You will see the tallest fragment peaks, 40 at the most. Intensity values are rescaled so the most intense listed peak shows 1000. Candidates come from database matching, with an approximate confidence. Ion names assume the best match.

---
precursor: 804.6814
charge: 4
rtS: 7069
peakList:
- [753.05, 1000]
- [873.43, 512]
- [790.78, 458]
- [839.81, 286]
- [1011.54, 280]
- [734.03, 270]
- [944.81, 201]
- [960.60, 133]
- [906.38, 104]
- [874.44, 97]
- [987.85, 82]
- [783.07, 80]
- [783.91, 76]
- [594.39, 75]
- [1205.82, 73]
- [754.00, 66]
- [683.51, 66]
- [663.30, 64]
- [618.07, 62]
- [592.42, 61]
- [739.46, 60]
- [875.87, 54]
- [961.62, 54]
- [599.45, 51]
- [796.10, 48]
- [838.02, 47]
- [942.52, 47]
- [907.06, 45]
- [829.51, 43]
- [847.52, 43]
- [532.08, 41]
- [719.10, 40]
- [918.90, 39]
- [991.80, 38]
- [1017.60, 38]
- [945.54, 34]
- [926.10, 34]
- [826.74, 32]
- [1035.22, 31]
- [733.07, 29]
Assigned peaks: y3 = 592.42 | b6 = 599.45 | y16^3 = 734.03 | y17^3 = 753.05 | y10^2 = 783.07 | y18^3 = 790.78 | b16^2 = 826.74 | b8-18 = 829.51 | y19^3 or y11^2 = 839.81 | b8 = 847.52 | y20^3 = 873.43 | y21^3 = 906.38 | b18^2 = 926.10 | b9-18 = 942.52 | y22^3 = 944.81 | b9 = 960.60 | b9 iso1 = 961.62 | y23^3 = 987.85 | b19^2 = 991.80 | b10 = 1017.60
Candidates, best first:
* LAAEDVTFIGPDTHAIQAMGDK(+229.16)IESK(+229.16) (prob. 99%)
Modified residues: a TMT 6/10/11-plex tag on K22 and a TMT 6/10/11-plex tag on K26
Molecular formula: C136[13C]8H233N33[15N]2O45S
Mass error: +0.5 ppm
Share of listed intensity explained: 73%
Bonds covered: 11 of 25
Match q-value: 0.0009
Precursor neutral mass: 3214.696 Da
Residues the ladder does not order: L1-A3, T7-F8, P11-I16, Q17-A18, G20-I23, E24-K26

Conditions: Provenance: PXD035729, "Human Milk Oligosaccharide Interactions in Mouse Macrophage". Sample source (organism): Mus musculus. Experimental condition: strain: RAW 264.7; material: macrophage cells; extract: streptavidin enrichment of probe-crosslinked proteins. The protein sample was treated with trypsin for digestion. Fragmentation was carried out by CID. The fragment scans are low resolution (about ±0.5 m/z).